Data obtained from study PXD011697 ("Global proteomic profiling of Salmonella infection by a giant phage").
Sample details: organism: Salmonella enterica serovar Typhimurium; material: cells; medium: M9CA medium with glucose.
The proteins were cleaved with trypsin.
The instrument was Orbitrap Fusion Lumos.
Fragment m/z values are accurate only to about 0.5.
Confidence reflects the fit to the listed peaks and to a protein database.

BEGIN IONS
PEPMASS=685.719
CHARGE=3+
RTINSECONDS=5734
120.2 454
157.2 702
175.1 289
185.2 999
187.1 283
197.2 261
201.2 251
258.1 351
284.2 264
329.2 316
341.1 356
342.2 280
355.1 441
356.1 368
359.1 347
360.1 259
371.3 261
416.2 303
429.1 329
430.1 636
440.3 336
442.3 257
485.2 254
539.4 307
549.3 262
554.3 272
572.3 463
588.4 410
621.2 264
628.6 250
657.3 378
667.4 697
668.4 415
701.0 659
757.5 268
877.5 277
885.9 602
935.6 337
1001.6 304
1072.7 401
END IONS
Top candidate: LAVGEALTNIAATEIGDIKR
ID confidence: fairly high, 90%
Modified residues: none
Molecular formula: C89H155N25O30
Matched intensity: 27%
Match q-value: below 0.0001
Precursor neutral mass: 2054.135 Da
Residues the ladder does not order: L1-A2, E5-I15, G16-D17, I18-K19
Peaks accounted for: 185.2: b2; 157.2: a2; 572.3: y16³⁺; 588.4: y5; 341.1: b4; 416.2: y3; 175.1: y1; 284.2: b3; 442.3: a5